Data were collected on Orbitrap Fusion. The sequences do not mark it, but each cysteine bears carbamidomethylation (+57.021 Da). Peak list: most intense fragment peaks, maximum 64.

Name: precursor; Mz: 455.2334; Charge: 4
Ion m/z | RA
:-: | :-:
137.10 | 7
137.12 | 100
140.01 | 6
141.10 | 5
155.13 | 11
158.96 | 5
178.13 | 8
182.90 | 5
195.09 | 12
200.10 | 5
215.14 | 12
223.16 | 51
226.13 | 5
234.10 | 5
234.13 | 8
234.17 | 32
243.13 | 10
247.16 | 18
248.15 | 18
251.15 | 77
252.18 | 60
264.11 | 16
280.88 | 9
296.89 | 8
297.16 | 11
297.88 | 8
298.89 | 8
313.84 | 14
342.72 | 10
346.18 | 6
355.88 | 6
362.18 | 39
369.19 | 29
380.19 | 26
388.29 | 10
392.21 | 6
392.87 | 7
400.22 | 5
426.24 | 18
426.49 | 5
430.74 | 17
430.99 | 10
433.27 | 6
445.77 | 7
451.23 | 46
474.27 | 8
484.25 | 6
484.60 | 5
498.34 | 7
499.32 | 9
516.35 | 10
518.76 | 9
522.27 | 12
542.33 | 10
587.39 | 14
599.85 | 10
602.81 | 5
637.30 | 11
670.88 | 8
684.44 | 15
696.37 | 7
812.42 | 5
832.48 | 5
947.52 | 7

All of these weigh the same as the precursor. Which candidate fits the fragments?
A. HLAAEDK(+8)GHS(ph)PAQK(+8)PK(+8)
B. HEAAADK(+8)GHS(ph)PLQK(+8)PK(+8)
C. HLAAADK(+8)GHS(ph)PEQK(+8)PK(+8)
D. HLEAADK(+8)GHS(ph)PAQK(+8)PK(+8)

It is D, HLEAADK(+8)GHS(ph)PAQK(+8)PK(+8).

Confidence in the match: near certain, 99%
Explained peaks:
155.13,y1
252.18,y2
388.29,y3
516.35,y4
587.39,y5
684.44,y6
342.72,y6++
251.15,b2
380.19,b3
451.23,b4
522.27,b5
637.30,b6
484.25,b9++
137.12,y1-H2O
234.17,y2-H2O
498.34,y4-H2O
499.32,y4-NH3
445.77,y8-H3PO4++
474.27,y9-H3PO4++
542.33,y10-H3PO4++
599.85,y11-H3PO4++
670.88,y13-H3PO4++
362.18,b3-H2O
812.42,b8-H2O
518.76,b10-H3PO4++
602.81,b12-H3PO4++
223.16,a2
430.74,p-H3PO4++++
195.09,internal-GH
200.10,internal-AQ
215.14,internal-LE-CO
243.13,internal-LE
297.16,internal-PAQ
433.27,internal-PAQK(+8)
430.99,p-H3PO4++++ M+1